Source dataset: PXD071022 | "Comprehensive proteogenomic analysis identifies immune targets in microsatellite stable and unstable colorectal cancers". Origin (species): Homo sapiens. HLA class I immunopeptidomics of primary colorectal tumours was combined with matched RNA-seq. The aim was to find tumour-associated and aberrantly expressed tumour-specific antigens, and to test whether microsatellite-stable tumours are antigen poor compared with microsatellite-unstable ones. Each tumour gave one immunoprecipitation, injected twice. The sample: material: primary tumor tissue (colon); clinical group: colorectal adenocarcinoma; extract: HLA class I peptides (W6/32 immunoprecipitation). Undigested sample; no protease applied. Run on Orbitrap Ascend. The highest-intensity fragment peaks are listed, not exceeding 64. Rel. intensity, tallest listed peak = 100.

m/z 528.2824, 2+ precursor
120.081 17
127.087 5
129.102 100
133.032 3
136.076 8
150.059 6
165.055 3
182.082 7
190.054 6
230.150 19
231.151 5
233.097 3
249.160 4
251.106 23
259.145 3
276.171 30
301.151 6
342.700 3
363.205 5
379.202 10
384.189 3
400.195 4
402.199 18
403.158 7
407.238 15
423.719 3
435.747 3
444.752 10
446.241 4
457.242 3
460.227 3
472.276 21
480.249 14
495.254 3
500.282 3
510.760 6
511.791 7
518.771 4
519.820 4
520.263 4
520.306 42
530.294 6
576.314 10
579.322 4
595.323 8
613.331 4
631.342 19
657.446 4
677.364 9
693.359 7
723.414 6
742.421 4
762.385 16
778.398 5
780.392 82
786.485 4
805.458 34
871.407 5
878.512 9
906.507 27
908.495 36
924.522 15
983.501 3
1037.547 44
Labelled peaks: Imm-F at 120.081 | y1 at 150.059 | int(TK) at 230.150 | int(TK) isotope at 231.151 | y2-H2O at 233.097 | y2 at 251.106 | b2-NH3 at 259.145 | b2 at 276.171 | int(SNV) at 301.151 | b3 at 363.205 | y3 at 379.202 | int(SNVT) at 402.199 | b8-H2O++ at 444.752 | y4 at 480.249 | b5 at 576.314 | y5 at 579.322 | b6 at 677.364 | y6 at 693.359 | y7-H2O at 762.385 | y7 at 780.392 | b7 at 805.458 | a8 at 878.512 | b8 at 906.507 | y8 at 908.495
Candidate sequences: {"FKSNVTKTM": 0.99}
Mods: none | Chemical formula: C46H78N12O14S | Calculated mass: 1054.5481 Da | Error: +2.0 ppm | Explained intensity: 50% | Protein's organism: Homo sapiens | Neutral mass: 1054.550 Da | Order not shown by the fragments: none